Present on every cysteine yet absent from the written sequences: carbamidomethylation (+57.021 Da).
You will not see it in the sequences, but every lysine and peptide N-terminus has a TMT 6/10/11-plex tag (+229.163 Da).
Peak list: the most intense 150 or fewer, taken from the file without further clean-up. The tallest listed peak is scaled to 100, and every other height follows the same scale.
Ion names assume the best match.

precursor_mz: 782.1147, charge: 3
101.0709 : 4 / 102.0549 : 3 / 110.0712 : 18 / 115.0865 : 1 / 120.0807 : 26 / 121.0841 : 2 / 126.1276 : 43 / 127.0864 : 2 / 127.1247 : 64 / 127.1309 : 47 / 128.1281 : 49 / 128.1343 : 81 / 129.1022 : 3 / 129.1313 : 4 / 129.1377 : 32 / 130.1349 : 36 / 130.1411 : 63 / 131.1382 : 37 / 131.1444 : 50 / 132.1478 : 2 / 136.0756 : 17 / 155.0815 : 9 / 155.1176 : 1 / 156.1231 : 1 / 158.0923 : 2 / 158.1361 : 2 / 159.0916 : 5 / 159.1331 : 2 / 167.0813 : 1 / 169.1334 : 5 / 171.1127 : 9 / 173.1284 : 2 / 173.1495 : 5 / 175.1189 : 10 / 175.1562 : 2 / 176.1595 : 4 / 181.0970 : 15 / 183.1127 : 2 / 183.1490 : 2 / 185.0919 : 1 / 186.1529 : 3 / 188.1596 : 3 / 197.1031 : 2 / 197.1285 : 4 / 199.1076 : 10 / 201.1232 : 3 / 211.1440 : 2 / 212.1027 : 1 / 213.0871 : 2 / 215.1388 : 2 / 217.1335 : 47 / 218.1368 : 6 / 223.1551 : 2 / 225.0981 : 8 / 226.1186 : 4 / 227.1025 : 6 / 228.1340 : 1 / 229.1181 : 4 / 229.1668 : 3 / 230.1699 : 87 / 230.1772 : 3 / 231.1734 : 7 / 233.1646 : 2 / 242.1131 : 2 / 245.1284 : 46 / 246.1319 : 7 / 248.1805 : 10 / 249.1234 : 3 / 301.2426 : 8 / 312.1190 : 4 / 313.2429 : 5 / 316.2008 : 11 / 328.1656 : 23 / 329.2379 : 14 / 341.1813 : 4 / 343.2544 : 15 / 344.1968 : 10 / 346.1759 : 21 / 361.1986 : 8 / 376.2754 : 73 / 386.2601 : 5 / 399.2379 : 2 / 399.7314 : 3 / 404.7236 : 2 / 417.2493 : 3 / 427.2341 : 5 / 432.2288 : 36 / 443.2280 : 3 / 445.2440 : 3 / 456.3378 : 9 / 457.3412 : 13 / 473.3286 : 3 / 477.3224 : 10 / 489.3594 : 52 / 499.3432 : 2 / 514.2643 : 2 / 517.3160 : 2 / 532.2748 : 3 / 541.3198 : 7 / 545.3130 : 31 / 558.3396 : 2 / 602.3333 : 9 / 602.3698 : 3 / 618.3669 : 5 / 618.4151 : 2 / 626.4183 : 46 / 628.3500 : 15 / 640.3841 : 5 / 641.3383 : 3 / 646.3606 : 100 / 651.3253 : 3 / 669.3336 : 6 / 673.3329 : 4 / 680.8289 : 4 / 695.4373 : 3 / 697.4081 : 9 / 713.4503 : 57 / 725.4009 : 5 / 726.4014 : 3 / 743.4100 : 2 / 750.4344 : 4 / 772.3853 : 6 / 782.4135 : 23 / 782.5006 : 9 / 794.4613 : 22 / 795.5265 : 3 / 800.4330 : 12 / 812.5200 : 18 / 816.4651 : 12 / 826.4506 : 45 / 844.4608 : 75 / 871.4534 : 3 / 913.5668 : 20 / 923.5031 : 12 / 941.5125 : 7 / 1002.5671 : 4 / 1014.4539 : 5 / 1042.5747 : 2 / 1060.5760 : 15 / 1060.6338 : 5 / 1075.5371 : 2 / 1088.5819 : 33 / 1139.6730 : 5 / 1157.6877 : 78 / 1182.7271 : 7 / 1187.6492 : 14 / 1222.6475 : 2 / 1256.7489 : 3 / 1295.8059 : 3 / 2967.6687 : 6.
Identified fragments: 376.2754 = y1 +K; 489.3594 = y2 +L; 626.4183 = y3 +H; 713.4503 = y4 +S; 812.5200 = y5 +V; 913.5668 = y6 +T; 1060.6338 = y7 +F; 1157.6877 = y8 +P; 1256.7489 = y9 +V; 432.2288 = b2 +SD; 545.3130 = b3 +I; 646.3606 = b4 +T; 743.4100 = b5 +P; 844.4608 = b6 +T; 941.5125 = b7 +P; 1088.5819 = b8 +F; 1187.6492 = b9 +V; 695.4373 = y4-H2O; 1139.6730 = y8-H2O; 628.3500 = b4-H2O; 725.4009 = b5-H2O; 826.4506 = b6-H2O; 923.5031 = b7-H2O; 517.3160 = a3; 618.3669 = a4; 816.4651 = a6; 169.1334 = VP-CO internal; 171.1127 = TP-CO internal; 173.1284 = TV-CO internal; 181.0970 = TP-H2O internal; 183.1127 = TV-H2O internal; 197.1031 = SH-CO internal; 197.1285 = VP internal; 199.1076 = TP internal; 201.1232 = TV internal; 215.1388 = IT internal; 217.1335 = PF-CO internal; 225.0981 = SH internal; 229.1181 = DI internal; 245.1284 = PF internal; 249.1234 = FT internal; 328.1656 = TPF-H2O internal; 344.1968 = PFV internal; 346.1759 = TPF internal; 443.2280 = PTPF internal; 445.2440 = TPFV internal; 532.2748 = PFTVS internal; 669.3336 = PFTVSH internal; 110.0712 = imm. H; 120.0807 = imm. F; 230.1699 = intact tag; 126.1276 = reporter ion; 127.1247 = reporter ion; 127.1309 = reporter ion; 128.1281 = reporter ion; 128.1343 = reporter ion; 129.1313 = reporter ion; 129.1377 = reporter ion; 130.1349 = reporter ion; 130.1411 = reporter ion; 131.1382 = reporter ion; 131.1444 = reporter ion; 121.0841 = imm. F isotope; 132.1478 = reporter ion isotope; 218.1368 = PF-CO internal isotope; 231.1734 = intact tag isotope; 246.1319 = PF internal isotope; 726.4014 = b5-H2O isotope
Proposed peptide: SDITPTPFVPFTVSHLK
Match confidence: very strong, 99%
Other contenders: none in contention
PTMs: only the fixed ones
Formula: C105[13C]8H176N22[15N]2O29
Share of listed intensity explained: 79%
Backbone bonds with an ion: 15 of 16
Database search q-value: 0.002
From protein: Phosphopentomutase (PGM2, Q96G03)
Protein positions: 139-155

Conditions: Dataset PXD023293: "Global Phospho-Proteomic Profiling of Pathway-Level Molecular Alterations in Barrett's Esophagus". Derived from Homo sapiens. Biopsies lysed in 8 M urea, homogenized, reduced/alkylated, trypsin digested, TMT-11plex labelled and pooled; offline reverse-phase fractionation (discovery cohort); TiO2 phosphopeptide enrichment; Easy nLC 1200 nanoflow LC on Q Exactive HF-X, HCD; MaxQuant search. Conditions of this sample: material: esophageal biopsy; multiplexed: Barrett's esophagus, paired adjacent normal and non-Barrett's control biopsies. The protein sample was treated with trypsin for digestion. Analysis was carried out on Q Exactive HF-X. Processing: isotope clusters collapsed and converted to charge 1; other peaks left as measured.